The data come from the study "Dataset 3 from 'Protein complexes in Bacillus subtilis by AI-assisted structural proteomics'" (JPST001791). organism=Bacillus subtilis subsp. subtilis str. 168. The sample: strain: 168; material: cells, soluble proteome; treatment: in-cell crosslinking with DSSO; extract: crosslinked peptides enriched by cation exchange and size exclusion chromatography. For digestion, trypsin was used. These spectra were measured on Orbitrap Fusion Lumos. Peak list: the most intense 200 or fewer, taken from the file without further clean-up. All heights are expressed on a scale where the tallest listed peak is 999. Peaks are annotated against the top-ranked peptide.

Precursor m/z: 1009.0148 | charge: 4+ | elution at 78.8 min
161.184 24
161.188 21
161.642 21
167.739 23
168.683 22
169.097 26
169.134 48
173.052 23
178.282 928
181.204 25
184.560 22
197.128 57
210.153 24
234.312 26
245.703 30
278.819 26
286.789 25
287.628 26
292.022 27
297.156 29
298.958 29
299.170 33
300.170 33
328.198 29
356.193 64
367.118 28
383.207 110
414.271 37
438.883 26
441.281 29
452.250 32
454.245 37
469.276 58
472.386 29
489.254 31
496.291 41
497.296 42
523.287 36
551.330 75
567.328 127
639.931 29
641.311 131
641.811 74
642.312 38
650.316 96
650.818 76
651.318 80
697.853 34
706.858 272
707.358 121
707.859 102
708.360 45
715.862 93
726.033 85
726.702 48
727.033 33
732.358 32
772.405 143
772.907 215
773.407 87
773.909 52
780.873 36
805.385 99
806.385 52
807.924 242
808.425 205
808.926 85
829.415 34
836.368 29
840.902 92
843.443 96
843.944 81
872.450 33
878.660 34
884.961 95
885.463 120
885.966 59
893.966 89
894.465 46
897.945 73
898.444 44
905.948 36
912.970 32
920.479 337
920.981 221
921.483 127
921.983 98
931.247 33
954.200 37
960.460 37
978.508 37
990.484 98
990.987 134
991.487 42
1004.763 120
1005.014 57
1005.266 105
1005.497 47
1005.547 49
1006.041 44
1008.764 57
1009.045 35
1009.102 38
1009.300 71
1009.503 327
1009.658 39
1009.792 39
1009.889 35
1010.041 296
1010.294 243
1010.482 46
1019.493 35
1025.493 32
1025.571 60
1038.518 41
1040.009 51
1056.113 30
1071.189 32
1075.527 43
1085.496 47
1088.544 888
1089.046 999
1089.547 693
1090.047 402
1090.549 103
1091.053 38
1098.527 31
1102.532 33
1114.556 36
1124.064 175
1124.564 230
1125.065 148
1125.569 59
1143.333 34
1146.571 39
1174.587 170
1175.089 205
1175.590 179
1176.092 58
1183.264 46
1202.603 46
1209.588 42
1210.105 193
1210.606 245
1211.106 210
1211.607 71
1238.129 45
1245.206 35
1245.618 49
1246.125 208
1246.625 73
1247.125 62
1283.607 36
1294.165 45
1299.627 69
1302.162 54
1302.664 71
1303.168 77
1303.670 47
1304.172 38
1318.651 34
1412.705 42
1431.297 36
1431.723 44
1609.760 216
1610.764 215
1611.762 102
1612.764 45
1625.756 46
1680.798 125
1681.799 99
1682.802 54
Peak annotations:
| m/z | ion |
|---|---|
| 414.271 | y4 |
| 551.330 | y5 +H |
| 829.415 | y7 +YD |
| 960.460 | y8 +M |
| 1609.760 | y14 |
| 805.385 | y14^2 |
| 1680.798 | y15 +A |
| 840.902 | y15^2 |
| 990.484 | y17^2 +WI |
| 1040.009 | y18^2 +V |
| 1088.544 | y19^2 +P |
| 726.033 | y19^3 |
| 1124.064 | y20^2 +A |
| 1174.587 | y21^2 +T |
| 1210.105 | y22^2 +A |
| 1245.618 | y23^2 +A |
| 1302.162 | y24^2 +L |
| 299.170 | b3 +LAN |
| 356.193 | b4 +G |
| 469.276 | b5 +I |
| 452.250 | b5-17 |
| 523.287 | b6-17 |
| 1299.627 | b13-18 |
| 1412.705 | b14-18 |
| 328.198 | a4 |
| 441.281 | a5 |
| 1004.763 | precursor-17^4 |
| 383.207 | internal-PVW |
| 454.245 | internal-APVW |
| 496.291 | internal-PVWI |
| 567.328 | internal-PVWIA |
| 990.987 | y17^2 M+1 |
| 991.487 | y17^2 M+2 |
| 1005.014 | precursor-17^4 M+1 |
| 1005.266 | precursor-17^4 M+2 |
| 1089.046 | y19^2 M+1 |
| 1089.547 | y19^2 M+2 |
| 1090.047 | y19^2 M+3 |
| 1124.564 | y20^2 M+1 |
| 1125.065 | y20^2 M+2 |
| 1125.569 | y20^2 M+3 |
| 1175.089 | y21^2 M+1 |
| 1175.590 | y21^2 M+2 |
| 1176.092 | y21^2 M+3 |
| 1210.606 | y22^2 M+1 |
| 1211.106 | y22^2 M+2 |
| 1211.607 | y22^2 M+3 |
| 1302.664 | y24^2 M+1 |
| 1303.168 | y24^2 M+2 |
| 1303.670 | y24^2 M+3 |
| 1610.764 | y14 M+1 |
| 1611.762 | y14 M+2 |
| 1612.764 | y14 M+3 |
| 1681.799 | y15 M+1 |
| 1682.802 | y15 M+2 |
Best hit: LANGIADDMLTTTLLAATAPVWIAPAMNVHMYDHPAVK
Confidence in the match: strong
Modifications: none
Theoretical neutral mass: 4032.0311 Da
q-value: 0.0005
Protein match: Coenzyme A biosynthesis bifunctional protein CoaBC (coaBC, O35033)
Residues: 97-134
Species: Bacillus subtilis